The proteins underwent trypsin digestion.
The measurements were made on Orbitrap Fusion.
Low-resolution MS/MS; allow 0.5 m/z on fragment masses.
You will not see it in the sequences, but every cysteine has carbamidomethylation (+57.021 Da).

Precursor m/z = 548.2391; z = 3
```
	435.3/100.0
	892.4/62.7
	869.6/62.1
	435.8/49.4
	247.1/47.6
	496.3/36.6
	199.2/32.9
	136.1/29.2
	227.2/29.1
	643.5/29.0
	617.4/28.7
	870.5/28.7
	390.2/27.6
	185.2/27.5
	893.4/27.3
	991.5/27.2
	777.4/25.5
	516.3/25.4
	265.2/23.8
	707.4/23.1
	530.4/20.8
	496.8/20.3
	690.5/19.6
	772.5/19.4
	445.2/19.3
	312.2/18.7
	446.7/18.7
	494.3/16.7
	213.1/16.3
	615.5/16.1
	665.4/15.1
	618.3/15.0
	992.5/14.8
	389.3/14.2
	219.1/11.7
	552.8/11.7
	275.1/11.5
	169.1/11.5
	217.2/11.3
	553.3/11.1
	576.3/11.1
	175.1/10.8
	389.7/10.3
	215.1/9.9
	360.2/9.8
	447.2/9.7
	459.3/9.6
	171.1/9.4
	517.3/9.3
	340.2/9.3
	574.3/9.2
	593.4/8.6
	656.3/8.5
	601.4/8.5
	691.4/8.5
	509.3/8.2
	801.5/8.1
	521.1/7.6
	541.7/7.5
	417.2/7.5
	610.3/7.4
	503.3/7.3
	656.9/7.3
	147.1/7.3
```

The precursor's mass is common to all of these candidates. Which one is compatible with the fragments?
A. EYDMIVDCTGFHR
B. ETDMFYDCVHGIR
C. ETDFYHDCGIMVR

The answer is A.

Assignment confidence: confident
Matched peaks:
136.1 Y immonium
147.1 b2^2+
175.1 y1
265.2 a2
275.1 b2-H2O
312.2 y2
389.3 y6^2+
390.2 b3-H2O
446.7 y7^2+
459.3 y3
496.3 y8^2+
516.3 y4
517.3 y4 isotope
521.1 b4-H2O
552.8 y9^2+
617.4 y5
777.4 y6
892.4 y7
893.4 y7 isotope
991.5 y8
992.5 y8 isotope